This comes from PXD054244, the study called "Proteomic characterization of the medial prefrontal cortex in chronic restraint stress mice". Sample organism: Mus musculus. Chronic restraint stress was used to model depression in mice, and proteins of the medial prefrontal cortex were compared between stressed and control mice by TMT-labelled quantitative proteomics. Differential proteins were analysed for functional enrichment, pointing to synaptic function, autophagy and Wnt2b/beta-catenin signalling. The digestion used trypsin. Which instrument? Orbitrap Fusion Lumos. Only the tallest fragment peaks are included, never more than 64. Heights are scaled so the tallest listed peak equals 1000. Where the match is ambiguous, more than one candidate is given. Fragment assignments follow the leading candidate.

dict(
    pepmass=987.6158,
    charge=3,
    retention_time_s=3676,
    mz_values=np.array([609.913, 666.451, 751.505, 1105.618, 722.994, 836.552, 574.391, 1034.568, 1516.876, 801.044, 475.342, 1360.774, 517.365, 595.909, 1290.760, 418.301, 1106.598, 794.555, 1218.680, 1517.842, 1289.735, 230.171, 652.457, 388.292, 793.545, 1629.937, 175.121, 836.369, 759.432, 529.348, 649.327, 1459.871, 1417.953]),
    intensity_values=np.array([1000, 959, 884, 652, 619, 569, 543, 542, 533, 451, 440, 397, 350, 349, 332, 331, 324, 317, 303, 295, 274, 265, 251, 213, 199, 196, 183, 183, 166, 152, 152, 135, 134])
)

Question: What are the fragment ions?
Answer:
175.121  y1
529.348  y4
759.432  y6
1034.568  y9
1105.618  y10
1218.680  y11
1289.735  y12
1360.774  y13
1516.876  y15
1629.937  y16
418.301  b1
517.365  b2
475.342  b3++
574.391  b5++
609.913  b6++
666.451  b7++
722.994  b8++
751.505  b9++
801.044  b10++
836.552  b11++

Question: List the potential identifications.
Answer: (tmtpro)-LVK(tmtpro)PTAIIGVAAIAGAFTEQILR
ID confidence: firm
Competing matches: -